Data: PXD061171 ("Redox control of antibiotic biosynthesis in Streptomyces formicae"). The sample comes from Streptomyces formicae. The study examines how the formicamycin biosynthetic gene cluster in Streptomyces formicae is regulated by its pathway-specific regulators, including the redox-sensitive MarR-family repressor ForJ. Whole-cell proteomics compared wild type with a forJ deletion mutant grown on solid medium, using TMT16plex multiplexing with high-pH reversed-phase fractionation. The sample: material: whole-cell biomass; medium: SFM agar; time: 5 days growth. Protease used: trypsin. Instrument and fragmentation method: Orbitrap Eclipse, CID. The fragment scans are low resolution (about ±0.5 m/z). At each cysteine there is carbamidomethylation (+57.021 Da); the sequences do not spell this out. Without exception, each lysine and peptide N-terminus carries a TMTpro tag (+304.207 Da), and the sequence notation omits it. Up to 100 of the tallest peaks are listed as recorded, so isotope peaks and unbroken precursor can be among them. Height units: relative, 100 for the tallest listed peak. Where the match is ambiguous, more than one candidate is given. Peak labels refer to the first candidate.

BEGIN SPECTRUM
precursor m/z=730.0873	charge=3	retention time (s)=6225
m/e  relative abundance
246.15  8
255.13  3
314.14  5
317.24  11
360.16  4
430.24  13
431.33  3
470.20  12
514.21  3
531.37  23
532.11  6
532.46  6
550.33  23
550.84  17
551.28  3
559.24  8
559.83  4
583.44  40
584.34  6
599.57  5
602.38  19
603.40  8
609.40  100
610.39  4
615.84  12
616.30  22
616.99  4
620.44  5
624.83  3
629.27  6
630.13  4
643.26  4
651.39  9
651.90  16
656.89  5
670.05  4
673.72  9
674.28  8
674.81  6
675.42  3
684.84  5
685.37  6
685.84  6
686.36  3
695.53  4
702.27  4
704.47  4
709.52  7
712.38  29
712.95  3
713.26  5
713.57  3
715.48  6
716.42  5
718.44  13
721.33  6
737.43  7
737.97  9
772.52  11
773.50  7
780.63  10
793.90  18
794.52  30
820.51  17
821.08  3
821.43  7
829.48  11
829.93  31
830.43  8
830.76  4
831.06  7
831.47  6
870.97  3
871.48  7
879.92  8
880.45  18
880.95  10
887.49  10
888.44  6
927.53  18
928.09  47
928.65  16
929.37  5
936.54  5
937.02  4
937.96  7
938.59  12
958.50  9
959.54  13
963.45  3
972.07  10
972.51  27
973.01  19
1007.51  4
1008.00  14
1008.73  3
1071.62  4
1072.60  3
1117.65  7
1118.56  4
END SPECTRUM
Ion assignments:
m/z 246.15: y2
m/z 317.24: y3
m/z 430.24: y4
m/z 531.37: y5
m/z 602.38: y6
m/z 772.52: y8
m/z 887.49: y9
m/z 958.50: y10
m/z 1071.62: y11
m/z 620.44: b3
m/z 820.51: b5
m/z 1117.65: b8
m/z 616.30: b9^2+
m/z 651.39: b10^2+
m/z 793.90: b13^2+
m/z 829.93: b14^2+
m/z 880.45: b15^2+
m/z 972.51: b17^2+
m/z 1008.00: b18^2+
m/z 927.53: b16-H2O^2+
m/z 431.33: y4 isotope
m/z 603.40: y6 isotope
m/z 773.50: y8 isotope
m/z 888.44: y9 isotope
m/z 1072.60: y11 isotope
m/z 1118.56: b8 isotope
Peptide: SVELSPTVLADGLATLAAR
Match probability: 90%
Modified residues: only the fixed ones | Elemental formula: C90[13C]7H167N23[15N]2O31 | Error: -1.6 ppm | Intensity explained: 31% | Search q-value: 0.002 | From protein: D-3-phosphoglycerate dehydrogenase (KY5_2239c, A0A291Q6Z6) | Protein positions: 37-55 | Neutral mass: 2187.240 Da